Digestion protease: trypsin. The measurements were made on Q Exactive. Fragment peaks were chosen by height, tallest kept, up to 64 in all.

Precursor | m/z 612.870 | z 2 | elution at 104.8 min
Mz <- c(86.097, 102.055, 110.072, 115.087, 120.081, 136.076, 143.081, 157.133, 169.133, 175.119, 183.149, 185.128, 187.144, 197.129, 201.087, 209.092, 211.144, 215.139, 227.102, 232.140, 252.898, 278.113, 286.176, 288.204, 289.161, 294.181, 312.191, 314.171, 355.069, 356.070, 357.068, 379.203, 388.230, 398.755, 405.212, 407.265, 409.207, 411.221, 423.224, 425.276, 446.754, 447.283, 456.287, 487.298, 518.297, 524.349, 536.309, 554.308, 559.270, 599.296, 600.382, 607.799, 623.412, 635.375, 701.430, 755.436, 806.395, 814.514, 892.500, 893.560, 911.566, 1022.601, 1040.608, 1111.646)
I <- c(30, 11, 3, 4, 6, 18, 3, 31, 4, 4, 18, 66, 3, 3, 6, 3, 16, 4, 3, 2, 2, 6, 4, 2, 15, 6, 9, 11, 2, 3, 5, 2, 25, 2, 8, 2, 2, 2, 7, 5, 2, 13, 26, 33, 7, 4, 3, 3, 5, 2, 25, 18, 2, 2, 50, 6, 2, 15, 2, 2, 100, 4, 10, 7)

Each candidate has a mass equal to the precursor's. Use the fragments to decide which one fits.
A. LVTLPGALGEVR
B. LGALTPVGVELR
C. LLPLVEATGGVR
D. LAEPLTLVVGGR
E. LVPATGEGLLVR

Answer: D, LAEPLTLVVGGR. b and y ions with a match: 3 for A, 4 for B, 3 for C, 15 for D and 2 for E.

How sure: very high
Fragment annotation: y1 at 175.12, y2 at 232.14, y3 at 289.16, y4 at 388.23, y5 at 487.30, y6 at 600.38, y7 at 701.43, y8 at 814.51, y9 at 911.57, y9++ at 456.29, y10 at 1040.61, y11 at 1111.65, b2 at 185.13, b3 at 314.17, b4 at 411.22, y8-H2O++ at 398.76, y9-H2O at 893.56, y9-H2O++ at 447.28, y10-H2O at 1022.60, a2 at 157.13, a3 at 286.18, int. PL-CO at 183.15, int. LT-CO at 187.14, int. LT-H2O at 197.13, int. AE at 201.09, int. EP-H2O at 209.09, int. PL at 211.14, int. LT at 215.14, int. EP at 227.10, int. PLT-H2O at 294.18, int. PLT at 312.19, int. PLTL at 425.28, int. PLTLVV at 623.41, immonium L/I at 86.10, immonium E at 102.06